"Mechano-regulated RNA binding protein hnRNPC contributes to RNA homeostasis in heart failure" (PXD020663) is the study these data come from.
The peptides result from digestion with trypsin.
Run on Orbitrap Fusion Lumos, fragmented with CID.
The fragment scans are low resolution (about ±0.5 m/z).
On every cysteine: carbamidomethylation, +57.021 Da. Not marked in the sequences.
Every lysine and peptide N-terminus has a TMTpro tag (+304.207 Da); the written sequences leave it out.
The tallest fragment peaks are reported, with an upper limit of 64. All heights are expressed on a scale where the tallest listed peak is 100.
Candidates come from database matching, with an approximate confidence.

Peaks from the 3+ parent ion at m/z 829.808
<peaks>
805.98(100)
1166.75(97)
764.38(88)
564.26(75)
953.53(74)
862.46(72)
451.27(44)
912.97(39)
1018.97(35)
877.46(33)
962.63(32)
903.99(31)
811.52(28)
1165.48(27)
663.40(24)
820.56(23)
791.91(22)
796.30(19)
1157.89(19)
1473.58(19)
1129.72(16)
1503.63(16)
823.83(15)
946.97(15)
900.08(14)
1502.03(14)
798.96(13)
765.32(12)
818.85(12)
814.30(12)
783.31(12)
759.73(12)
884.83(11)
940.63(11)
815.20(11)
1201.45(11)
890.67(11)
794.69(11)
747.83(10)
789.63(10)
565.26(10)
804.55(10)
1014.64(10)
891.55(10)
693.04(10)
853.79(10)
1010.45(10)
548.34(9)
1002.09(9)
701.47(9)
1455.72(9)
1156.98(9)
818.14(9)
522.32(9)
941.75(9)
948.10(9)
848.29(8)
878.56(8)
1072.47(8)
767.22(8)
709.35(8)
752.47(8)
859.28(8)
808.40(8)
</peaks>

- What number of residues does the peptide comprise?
  Length: 16 residues.

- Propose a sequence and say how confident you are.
  * YQISYLENSAHLTVLK | almost certain, 99%

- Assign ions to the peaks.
  451.27 → y(1)
564.26 → y(2)
565.26 → y(2) isotope
663.40 → y(3)
709.35 → b(3)
764.38 → y(4)
765.32 → y(4) isotope
796.30 → b(4)
805.98 → b(11)++
823.83 → prec-H2O+++
862.46 → b(12)++
877.46 → y(5)
878.56 → y(5) isotope
903.99 → b(13)-H2O++
912.97 → b(13)++
946.97 → y(14)++
953.53 → b(14)-H2O++
962.63 → b(14)++
1014.64 → y(6)
1018.97 → b(15)++
1072.47 → b(6)
1201.45 → b(7)
1473.58 → b(10)

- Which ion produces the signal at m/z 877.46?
  Peak m/z 877.46 -> y(5): the last 5 residues (LTVLK), charge 1+.

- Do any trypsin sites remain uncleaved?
  Missed sites: 0.